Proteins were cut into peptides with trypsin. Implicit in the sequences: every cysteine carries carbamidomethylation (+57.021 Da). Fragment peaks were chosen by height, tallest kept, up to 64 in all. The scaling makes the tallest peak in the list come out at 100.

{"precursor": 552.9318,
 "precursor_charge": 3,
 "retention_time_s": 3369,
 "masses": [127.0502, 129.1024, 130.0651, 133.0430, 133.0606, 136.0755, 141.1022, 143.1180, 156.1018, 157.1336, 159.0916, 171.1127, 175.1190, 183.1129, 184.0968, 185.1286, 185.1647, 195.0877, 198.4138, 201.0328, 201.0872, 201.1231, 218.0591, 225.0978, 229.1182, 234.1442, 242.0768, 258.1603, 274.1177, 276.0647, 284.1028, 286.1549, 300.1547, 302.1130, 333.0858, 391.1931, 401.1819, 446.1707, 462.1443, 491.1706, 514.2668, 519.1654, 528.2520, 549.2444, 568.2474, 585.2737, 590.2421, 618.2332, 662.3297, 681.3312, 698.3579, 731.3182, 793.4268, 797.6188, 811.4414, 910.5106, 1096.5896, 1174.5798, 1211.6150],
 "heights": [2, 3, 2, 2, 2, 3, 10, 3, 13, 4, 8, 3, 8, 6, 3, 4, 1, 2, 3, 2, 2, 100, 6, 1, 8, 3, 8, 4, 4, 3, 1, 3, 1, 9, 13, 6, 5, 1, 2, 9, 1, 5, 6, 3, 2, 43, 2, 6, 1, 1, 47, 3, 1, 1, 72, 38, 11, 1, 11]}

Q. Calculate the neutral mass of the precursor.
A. 1655.774 Da, obtained as 3 × (m/z − 1.00728).

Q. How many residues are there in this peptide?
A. 14 residues.

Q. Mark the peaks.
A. y1 +R = 175.1190 | y3 +SE = 391.1931 | y4 +H = 528.2520 | y5 +G = 585.2737 | y6 +L = 698.3579 | y7 +I = 811.4414 | y8 +V = 910.5106 | y9 +W = 1096.5896 | y10 +D = 1211.6150 | b2 +DI = 229.1182 | b4 +GC = 446.1707 | y5-NH3 = 568.2474 | y6-NH3 = 681.3312 | y7-H2O = 793.4268 | a2 = 201.1231 | internal IG-CO = 143.1180 | internal IG = 171.1127 | internal GH = 195.0877 | internal GC = 218.0591 | internal HS = 225.0978 | internal WV-CO = 258.1603 | internal DW-CO = 274.1177 | internal CD = 276.0647 | internal WV = 286.1549 | internal DW = 302.1130 | internal GCD = 333.0858 | internal DWV = 401.1819 | internal CDW = 462.1443 | internal DWVI = 514.2668 | internal GCDW = 519.1654 | immonium C(cam) = 133.0430 | immonium W = 159.0916

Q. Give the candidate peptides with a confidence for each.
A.
1) DIGCDWVILGHSER - very strong, 99%

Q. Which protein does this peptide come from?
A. Triosephosphate isomerase (TPI, P48501), residues 86 to 99 (other genes whose proteins hold it: 1).